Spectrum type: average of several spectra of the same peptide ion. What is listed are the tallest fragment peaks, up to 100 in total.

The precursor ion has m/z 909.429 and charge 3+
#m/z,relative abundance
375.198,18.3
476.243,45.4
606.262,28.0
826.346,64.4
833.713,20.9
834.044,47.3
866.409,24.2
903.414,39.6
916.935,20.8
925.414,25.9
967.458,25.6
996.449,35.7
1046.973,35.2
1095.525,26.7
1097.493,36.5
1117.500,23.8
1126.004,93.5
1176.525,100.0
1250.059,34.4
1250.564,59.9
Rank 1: AGVFTGTC(+57.02)TTNLDHGVVAVGYGTEN(+0.98)GK (high, 90%)
Chemical formula: C116H180N32O42S
Matched intensity: 87%
Bond coverage: 9 of 26
Stretches of unproven order: A1-V3, C8-V16, V17-A18, G20-Y21, G22-K27
Peak assignments: 375.198 = b4 | 476.243 = b5 | 606.262 = y6 | 826.346 = y8 | 833.713 = y24 3+ | 834.044 = y24 3+ iso1 | 903.414 = prec-H2O 3+ | 925.414 = y9 | 1046.973 = y20 2+ | 1095.525 = y11 | 1097.493 = y21 2+ | 1117.500 = y22-NH3 2+ | 1126.004 = y22 2+ | 1176.525 = y23 2+ | 1250.059 = y24 2+ | 1250.564 = y24 2+ iso1

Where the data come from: Organism: Zea mays. Fragment ions were generated by CID.